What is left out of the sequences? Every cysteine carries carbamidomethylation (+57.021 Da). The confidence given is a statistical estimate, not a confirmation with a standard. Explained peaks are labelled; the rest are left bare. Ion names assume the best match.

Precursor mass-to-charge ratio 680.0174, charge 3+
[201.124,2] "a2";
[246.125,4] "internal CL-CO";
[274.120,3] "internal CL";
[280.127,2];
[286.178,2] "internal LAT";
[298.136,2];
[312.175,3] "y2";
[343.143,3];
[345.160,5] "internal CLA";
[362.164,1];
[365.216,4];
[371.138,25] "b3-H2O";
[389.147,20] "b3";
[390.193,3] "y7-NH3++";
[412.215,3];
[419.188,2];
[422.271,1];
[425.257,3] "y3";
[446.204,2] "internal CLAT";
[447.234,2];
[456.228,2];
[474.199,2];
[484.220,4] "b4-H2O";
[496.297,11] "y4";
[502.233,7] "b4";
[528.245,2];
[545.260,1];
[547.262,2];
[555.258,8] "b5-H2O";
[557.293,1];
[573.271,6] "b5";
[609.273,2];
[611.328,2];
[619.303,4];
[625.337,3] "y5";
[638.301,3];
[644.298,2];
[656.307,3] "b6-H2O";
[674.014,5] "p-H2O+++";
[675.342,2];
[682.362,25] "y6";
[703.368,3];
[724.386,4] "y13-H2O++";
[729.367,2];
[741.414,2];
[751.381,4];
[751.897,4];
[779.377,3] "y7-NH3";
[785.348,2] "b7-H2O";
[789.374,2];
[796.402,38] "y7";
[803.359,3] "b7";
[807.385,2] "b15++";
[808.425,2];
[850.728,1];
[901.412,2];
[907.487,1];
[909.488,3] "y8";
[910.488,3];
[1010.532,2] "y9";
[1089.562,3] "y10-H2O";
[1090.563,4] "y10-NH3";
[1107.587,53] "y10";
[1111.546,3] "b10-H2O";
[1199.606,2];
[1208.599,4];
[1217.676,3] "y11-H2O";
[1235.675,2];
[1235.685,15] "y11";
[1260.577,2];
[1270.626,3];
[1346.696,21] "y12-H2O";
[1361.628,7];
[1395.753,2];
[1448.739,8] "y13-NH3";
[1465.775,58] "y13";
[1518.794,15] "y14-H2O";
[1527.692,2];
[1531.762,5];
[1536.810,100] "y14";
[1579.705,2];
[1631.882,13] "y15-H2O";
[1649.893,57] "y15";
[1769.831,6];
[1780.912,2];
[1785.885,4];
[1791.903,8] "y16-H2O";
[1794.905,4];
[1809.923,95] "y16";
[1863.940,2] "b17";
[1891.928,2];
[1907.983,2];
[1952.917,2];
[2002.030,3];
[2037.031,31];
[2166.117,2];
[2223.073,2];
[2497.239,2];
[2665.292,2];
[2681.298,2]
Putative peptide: EVCLATEKPTINGEAIHR - 0.99
Elemental formula: C86H144N26O29S
Mass error: -0.5 ppm
Explained intensity: 80%
Protein: DNA mismatch repair protein Msh6 (Msh6, P54276)
Residues: 1333-1350
Order taken from the database: E1-V2, T6-E7

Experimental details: Sampled organism(s): Mus musculus. Conditions of this sample: treatment: proximity-dependent biotinylation of Lima1 interactors; extract: anti-biotin antibody enrichment of biotinylated peptides. The peptides come from proteins digested with trypsin. Source instrument: timsTOF Pro. Fragment m/z values are singly charged equivalents where a charge could be assigned, and as recorded otherwise.